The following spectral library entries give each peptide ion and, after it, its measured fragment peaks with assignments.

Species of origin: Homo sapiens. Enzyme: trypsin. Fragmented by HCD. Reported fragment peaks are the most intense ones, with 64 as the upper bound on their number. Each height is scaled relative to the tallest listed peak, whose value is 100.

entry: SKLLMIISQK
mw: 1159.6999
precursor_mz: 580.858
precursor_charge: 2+
mz: [129.102, 130.086, 136.076, 147.113, 159.092, 171.112, 173.128, 175.119, 197.165, 198.123, 199.107, 199.180, 216.098, 216.134, 224.175, 227.175, 239.151, 240.134, 241.155, 245.131, 252.169, 257.161, 258.145, 270.180, 275.171, 281.198, 284.010, 294.182, 311.207, 313.194, 327.165, 329.181, 329.218, 345.177, 355.270, 358.216, 362.203, 365.254, 383.263, 414.311, 427.237, 442.208, 442.304, 445.246, 471.297, 475.287, 530.340, 542.282, 555.295, 573.344, 584.385, 588.370, 627.374, 655.370, 686.418, 719.412, 799.504, 800.512, 815.479, 832.496, 841.440, 903.456, 945.581, 1033.685]
intensity: [100, 6, 5, 9, 9, 4, 5, 2, 3, 12, 6, 8, 7, 51, 5, 9, 2, 3, 2, 10, 3, 6, 9, 11, 7, 2, 3, 12, 32, 5, 2, 2, 32, 2, 3, 21, 42, 2, 8, 3, 2, 2, 11, 2, 14, 27, 6, 5, 5, 5, 2, 17, 6, 7, 5, 38, 2, 2, 2, 43, 2, 4, 41, 2]
ion: ["y1-18", "y1-17", null, "y1", null, null, null, null, null, "b2-18", "b2-17", "LL-28 internal", "SQ internal", "b2", null, "LL internal", null, null, null, "LM internal", null, "y2-18", "y2-17", null, "y2", null, null, null, "b3-18", null, null, "ISQ internal", "b3", "y3-17", "KLL internal", "LLM internal", "y3", null, null, null, null, null, "b4", "MIIS internal", "LLMI internal", "y4", null, null, null, "b5", null, "y5", null, null, null, "y6", "b7", null, null, "y7", null, null, "y8", null]
Est. probability: 0.99

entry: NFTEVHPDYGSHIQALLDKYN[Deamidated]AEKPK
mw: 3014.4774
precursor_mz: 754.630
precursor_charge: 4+
mz: [204.088, 217.097, 226.120, 226.155, 234.123, 237.134, 244.165, 262.119, 372.260, 425.719, 439.229, 467.224, 474.200, 489.761, 572.343, 678.350, 685.102, 687.367, 689.604, 692.695, 692.802, 718.344, 722.436, 724.364, 726.370, 728.343, 728.858, 746.118, 746.372, 750.116, 750.371, 750.621, 763.390, 803.076, 809.071, 815.393, 816.949, 842.100, 849.399, 850.427, 879.446, 885.120, 885.452, 905.427, 913.126, 918.460, 918.797, 925.436, 927.454, 962.488, 965.461, 968.145, 968.476, 971.481, 1019.487, 1023.503, 1038.538, 1092.520, 1135.556, 1144.580, 1167.614, 1206.640, 1247.546, 1266.677]
intensity: [14, 7, 8, 9, 100, 8, 41, 32, 8, 7, 7, 22, 14, 8, 55, 8, 7, 62, 16, 16, 14, 8, 16, 7, 22, 28, 15, 22, 8, 17, 44, 39, 49, 19, 46, 7, 7, 9, 22, 36, 16, 8, 21, 18, 22, 16, 91, 8, 8, 9, 9, 8, 16, 21, 19, 8, 8, 16, 15, 56, 24, 14, 16, 17]
ion: [null, null, null, "y2-18", "a2", "VH internal", "y2", "b2", "y3", "y7^2", null, "TEVH internal", "b4-18", "y8^2", "y5", null, null, "y6", null, "y18^3", "b12^2", null, null, null, null, "b6", null, null, null, "precursor-18^4", "precursor-17^4", "precursor-17^4 iso1", "y20^3", null, "y21^3", "b21^3", null, "y22^3", null, "y7", null, "y23^3", "y23^3 iso1", "b16^2", null, null, "y24^3", null, null, null, null, null, null, null, "b18^2", null, "y18^2", null, "y20-18^2", "y20^2", null, "y10", "b11", null]
Est. probability: 0.99

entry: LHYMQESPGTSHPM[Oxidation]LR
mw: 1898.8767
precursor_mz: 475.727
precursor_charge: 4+
mz: [100.113, 101.072, 102.056, 104.053, 110.072, 120.082, 129.067, 129.103, 130.051, 130.087, 136.076, 143.118, 147.077, 147.114, 155.082, 157.098, 167.056, 175.120, 197.129, 200.104, 200.140, 201.124, 225.043, 229.119, 239.096, 241.083, 246.146, 251.151, 266.650, 267.118, 288.204, 289.163, 295.104, 299.063, 337.840, 369.123, 402.248, 414.215, 452.227, 457.731, 467.734, 468.295, 480.222, 493.840, 497.251, 506.258, 513.280, 530.304, 531.625, 532.294, 545.256, 556.322, 605.270, 655.395, 661.348, 673.316, 676.342, 704.338, 761.417, 775.416, 788.409, 802.359, 803.409, 818.393]
intensity: [19, 32, 30, 20, 66, 57, 16, 64, 37, 23, 100, 18, 58, 38, 25, 14, 25, 59, 15, 16, 16, 29, 23, 15, 76, 15, 17, 41, 15, 19, 22, 23, 43, 36, 23, 52, 24, 56, 15, 26, 67, 51, 16, 78, 20, 80, 15, 19, 15, 60, 16, 21, 22, 19, 30, 15, 18, 43, 16, 19, 22, 15, 16, 15]
ion: [null, "Q immonium", "E immonium", "M immonium", "H immonium", null, null, null, null, null, "Y immonium", null, null, null, null, null, null, "y1", null, null, null, null, null, null, null, null, null, "b2", "y4^2", null, "y2", null, null, null, "y9^3", null, null, "b3", null, "y8^2", null, "y4-64", "PGTSH internal", null, "y9-18^2", "y9^2", null, null, null, "y4", "b4", null, null, null, null, "b5", null, null, null, null, null, "b6", null, null]
Est. probability: 0.99

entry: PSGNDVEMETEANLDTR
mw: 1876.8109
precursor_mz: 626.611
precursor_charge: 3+
mz: [129.102, 136.076, 140.071, 157.097, 167.081, 175.119, 185.092, 186.087, 195.076, 203.103, 213.087, 215.085, 231.096, 232.140, 233.095, 243.080, 259.140, 261.090, 271.633, 276.166, 296.123, 297.117, 344.125, 356.155, 373.184, 374.130, 386.212, 391.194, 408.150, 425.178, 436.144, 453.172, 454.158, 471.183, 473.178, 504.277, 542.256, 552.241, 553.226, 570.252, 582.215, 601.296, 618.320, 672.327, 681.284, 682.265, 689.357, 699.292, 757.398, 800.388, 801.376, 812.319, 813.310, 818.400, 830.333, 902.427, 904.464, 919.451, 959.379, 993.520, 1030.480, 1042.416, 1048.485, 1161.512]
intensity: [5, 3, 2, 3, 9, 8, 8, 2, 6, 5, 10, 3, 8, 3, 4, 4, 4, 9, 3, 100, 2, 2, 9, 9, 3, 3, 2, 15, 3, 9, 4, 9, 6, 27, 2, 10, 2, 3, 5, 8, 4, 6, 29, 5, 4, 10, 50, 25, 5, 2, 2, 2, 3, 15, 9, 4, 4, 14, 6, 2, 6, 4, 2, 2]
ion: [null, null, null, "a2", "b2-18", "y1", "b2", "AN internal", null, "ET-28 internal", "ET-18 internal", null, "ET internal", null, "EM-28 internal", "EM-18 internal", "y2-17", "EM internal", null, "y2", null, null, null, "b4", "y3-18", "SGND internal", null, "y3", null, null, null, "b5-18", "b5-17", "b5", null, "y4", "a6", "b6-18", "b6-17", "b6", null, "y5-17", "y5", "y6-17", "b7-18", "b7-17", "y6", "b7", null, "y7-18", "y7-17", "b8-18", "b8-17", "y7", "b8", "y8-17", null, "y8", "b9", null, "y9-18", "b10-18", "y9", "y10-18"]
Est. probability: 0.99